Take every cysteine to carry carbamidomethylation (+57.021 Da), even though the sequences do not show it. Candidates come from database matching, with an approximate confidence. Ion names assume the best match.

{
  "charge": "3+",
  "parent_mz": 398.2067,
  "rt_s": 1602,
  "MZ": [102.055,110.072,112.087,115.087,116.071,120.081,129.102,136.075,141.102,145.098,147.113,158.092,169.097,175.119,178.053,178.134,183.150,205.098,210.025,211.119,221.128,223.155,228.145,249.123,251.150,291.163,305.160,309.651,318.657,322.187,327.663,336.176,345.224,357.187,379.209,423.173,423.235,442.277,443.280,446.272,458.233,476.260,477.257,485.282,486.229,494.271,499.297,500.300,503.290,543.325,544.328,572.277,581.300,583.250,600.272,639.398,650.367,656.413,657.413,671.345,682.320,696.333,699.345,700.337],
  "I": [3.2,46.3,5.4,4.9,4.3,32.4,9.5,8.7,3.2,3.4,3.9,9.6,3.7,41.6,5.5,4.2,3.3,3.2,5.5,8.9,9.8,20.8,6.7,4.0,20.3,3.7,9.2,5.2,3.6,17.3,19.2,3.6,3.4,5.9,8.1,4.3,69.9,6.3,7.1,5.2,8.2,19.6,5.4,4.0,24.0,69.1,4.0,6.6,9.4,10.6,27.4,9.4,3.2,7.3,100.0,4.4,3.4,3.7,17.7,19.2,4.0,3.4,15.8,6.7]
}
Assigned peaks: 175.119 (y1), 322.187 (y2), 423.235 (y3), 494.271 (y4), 228.145 (b2), 357.187 (b3), 486.229 (b4), 600.272 (b5), 699.345 (b6), 158.092 (y1-NH3), 305.160 (y2-NH3), 476.260 (y4-H2O), 211.119 (b2-NH3), 583.250 (b5-NH3), 682.320 (b6-NH3), 458.233 (a4), 572.277 (a5), 671.345 (a6), 221.128 (int. TF-CO), 249.123 (int. TF), 102.055 (imm. E), 112.087 (imm. R-NH3), 120.081 (imm. F)
Rank 1: AREENVATFR
Confidence: near certain
Other candidates: nothing close
PTMs: none
Molecular formula: C50H81N17O17
Theoretical neutral mass: 1191.5996 Da
Error: -1.1 ppm
Share of listed intensity explained: 60%
Neutral mass: 1191.598 Da
Order taken from the database: A1-R2

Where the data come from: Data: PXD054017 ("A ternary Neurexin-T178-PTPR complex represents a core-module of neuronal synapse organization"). Species listed for the study: Mus musculus and Rattus norvegicus. Cleaved with trypsin.